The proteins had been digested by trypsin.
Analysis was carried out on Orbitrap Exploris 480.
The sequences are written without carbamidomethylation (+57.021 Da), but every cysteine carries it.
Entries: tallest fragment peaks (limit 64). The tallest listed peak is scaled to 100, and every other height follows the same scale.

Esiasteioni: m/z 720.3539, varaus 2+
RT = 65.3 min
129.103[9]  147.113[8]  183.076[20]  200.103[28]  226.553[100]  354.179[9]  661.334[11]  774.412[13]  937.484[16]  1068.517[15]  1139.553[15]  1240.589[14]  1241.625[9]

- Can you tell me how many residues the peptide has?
  12 amino acid residues.

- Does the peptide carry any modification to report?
  No.

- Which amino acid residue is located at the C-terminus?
  K (lysine).

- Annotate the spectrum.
  147.113 y1
661.334 y5
774.412 y6
937.484 y7
1068.517 y8
1139.553 y9
1240.589 y10
200.103 b2
129.103 y1-H2O
183.076 b2-NH3
354.179 b4-H2O

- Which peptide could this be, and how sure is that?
  AQTAMYIEQWAK
ID confidence: 99%

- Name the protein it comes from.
  ABC-type transport system, substrate-binding protein (SAMN02745226_01746, A0A1M7T9A5), residues 455 to 466.